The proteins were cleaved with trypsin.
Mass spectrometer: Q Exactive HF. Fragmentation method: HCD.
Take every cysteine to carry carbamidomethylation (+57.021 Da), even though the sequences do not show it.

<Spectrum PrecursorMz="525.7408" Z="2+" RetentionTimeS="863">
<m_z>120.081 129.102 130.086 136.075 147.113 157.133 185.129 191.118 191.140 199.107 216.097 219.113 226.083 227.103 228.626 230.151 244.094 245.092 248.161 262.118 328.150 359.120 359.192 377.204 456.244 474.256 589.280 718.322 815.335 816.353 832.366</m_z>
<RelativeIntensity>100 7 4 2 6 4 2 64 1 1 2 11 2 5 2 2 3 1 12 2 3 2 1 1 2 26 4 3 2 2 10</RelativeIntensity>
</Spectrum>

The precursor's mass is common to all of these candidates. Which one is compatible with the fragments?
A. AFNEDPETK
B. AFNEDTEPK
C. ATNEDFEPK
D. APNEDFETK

Choose A, AFNEDPETK. For the b and y ions, the match counts are 8 for A, 6 for B, 1 for C and 3 for D.

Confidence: 99%
Marked peaks: 147.113 -> y1 | 248.161 -> y2 | 377.204 -> y3 | 474.256 -> y4 | 589.280 -> y5 | 718.322 -> y6 | 832.366 -> y7 | 219.113 -> b2 | 129.102 -> y1-H2O | 130.086 -> y1-NH3 | 230.151 -> y2-H2O | 359.192 -> y3-H2O | 456.244 -> y4-H2O | 228.626 -> y4-H2O(2+) | 815.335 -> y7-NH3 | 191.118 -> a2 | 199.107 -> internal-PE-CO | 216.097 -> internal-NE-CO | 226.083 -> internal-NE-H2O | 227.103 -> internal-PE | 244.094 -> internal-NE | 262.118 -> internal-FN | 328.150 -> internal-PET | 359.120 -> internal-NED | 120.081 -> imm F